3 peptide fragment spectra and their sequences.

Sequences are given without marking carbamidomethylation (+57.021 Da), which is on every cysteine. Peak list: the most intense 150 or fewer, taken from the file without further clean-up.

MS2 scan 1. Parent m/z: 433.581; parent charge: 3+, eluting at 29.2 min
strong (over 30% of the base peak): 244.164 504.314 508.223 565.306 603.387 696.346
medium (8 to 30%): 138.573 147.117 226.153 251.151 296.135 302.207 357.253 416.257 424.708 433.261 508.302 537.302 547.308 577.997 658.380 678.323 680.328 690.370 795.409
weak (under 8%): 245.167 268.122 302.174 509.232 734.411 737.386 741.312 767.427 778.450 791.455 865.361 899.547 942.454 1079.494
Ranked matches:
* LHTGVGMVFLPK | confident, 99%
Identified fragments: 504.314 (y4); 244.164 (y2); 565.306 (b6); 696.346 (b7); 603.387 (y5); 357.253 (y3); 251.151 (b2); 678.323 (b7-H2O); 226.153 (y2-H2O); 296.135 (int HTG); 547.308 (b6-H2O); 795.409 (b8); 791.455 (y7); 734.411 (y6); 245.167 (y2+i)

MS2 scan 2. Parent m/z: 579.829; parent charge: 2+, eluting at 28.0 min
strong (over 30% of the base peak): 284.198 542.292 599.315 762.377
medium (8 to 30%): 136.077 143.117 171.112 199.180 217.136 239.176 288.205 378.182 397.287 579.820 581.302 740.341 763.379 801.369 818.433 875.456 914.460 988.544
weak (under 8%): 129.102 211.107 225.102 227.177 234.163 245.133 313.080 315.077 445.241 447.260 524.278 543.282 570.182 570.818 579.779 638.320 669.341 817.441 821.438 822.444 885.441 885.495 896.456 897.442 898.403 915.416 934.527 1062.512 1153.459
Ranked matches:
* GILLYGPPGSGK | confident, 99%
Identified fragments: 762.377 (y8); 599.315 (y7); 542.292 (y6); 284.198 (b3); 875.456 (y9); 988.544 (y10); 143.117 (a2); 199.180 (int IL-CO); 171.112 (b2); 136.077 (Y immonium); 763.379 (y8+i); 227.177 (int IL); 445.241 (y5); 524.278 (y6-H2O); 570.818 (prec-H2O(2+)); 129.102 (y1-H2O); 447.260 (int LLYG)

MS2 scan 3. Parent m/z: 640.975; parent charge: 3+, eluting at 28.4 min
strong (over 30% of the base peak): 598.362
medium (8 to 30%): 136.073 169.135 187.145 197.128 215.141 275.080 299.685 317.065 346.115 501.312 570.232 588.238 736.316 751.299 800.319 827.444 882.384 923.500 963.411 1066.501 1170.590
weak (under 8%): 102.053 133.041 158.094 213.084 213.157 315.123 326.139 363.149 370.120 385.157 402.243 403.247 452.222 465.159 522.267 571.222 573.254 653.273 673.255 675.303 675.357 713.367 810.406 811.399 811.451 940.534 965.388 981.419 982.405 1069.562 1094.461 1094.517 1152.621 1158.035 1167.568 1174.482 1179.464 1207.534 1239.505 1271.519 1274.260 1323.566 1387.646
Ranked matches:
* ELCNAYTELNDPVVQR | confident, 99%
Identified fragments: 598.362 (y5); 827.444 (y7); 197.128 (int PV); 570.232 (b5-H2O); 923.500 (y8-NH3); 215.141 (a2); 588.238 (b5); 751.299 (b6); 501.312 (y4); 136.073 (Y immonium); 275.080 (int CN); 299.685 (y5(2+)); 346.115 (int CNA); 1170.590 (y10); 385.157 (b3-H2O); 810.406 (y7-NH3); 102.053 (a1); 133.041 (C(cam) immonium); 158.094 (y1-NH3); 213.084 (int DP); 402.243 (y3); 571.222 (b5-NH3); 940.534 (y8); 1069.562 (y9); 1152.621 (y10-H2O); 1094.461 (b9); 1323.566 (b11)

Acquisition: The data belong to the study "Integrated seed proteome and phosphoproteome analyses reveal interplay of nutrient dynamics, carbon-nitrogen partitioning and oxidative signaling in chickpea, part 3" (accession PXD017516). In terms of species, the sample is from Cicer arietinum. Phosphoproteome study of chickpea seeds across three sequential developmental phases (nutrient synthesis, accumulation and utilization), spanning the photoheterotrophic developing seed to mature and germinating seeds. TiO2-enriched phosphopeptides from each phase were analysed in triplicate. Proteins were subjected to digestion with trypsin. Data were collected on TripleTOF 6600.